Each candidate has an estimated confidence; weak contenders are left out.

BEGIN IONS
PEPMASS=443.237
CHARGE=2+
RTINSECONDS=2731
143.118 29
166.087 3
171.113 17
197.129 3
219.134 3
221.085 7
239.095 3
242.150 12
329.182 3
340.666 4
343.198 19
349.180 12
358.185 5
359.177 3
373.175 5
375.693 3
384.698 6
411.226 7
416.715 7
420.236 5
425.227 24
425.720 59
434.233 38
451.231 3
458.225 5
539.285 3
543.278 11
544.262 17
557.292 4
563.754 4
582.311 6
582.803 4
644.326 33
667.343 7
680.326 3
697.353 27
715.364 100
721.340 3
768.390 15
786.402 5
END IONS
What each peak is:
a2 143.118
b2 171.113
b3 242.150
b4 329.182
y4 343.198
internal-ASVD 373.175
precursor-H2O²⁺ 434.233
y5 458.225
y6-H2O 539.285
b6 543.278
y6 557.292
y7 644.326
y8-H2O 697.353
y8 715.364
b9 768.390
Interpretation: IGASVDPAGV (confidence 0.95)
Modified residues: none | Formula: C38H64N10O14 | Monoisotopic mass: 884.4603 Da | Intensity explained: 61% | Backbone bonds with an ion: 6 of 9 | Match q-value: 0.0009 | Precursor neutral mass: 884.459 Da | Residues the ladder does not order: I1-G2, P7-G9

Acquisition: Taxon: Homo sapiens. Recorded for this sample: material: CD34-enriched hematopoietic progenitor cells from mobilized blood; clinical group: benign (no hematological malignancy); extract: HLA class I peptides (W6/32 immunoaffinity); method: nano-LC-MS/MS, Orbitrap Fusion Lumos, CID, positive. A protease was not used on the sample before the peptides were measured. The experiment used CID for fragmentation.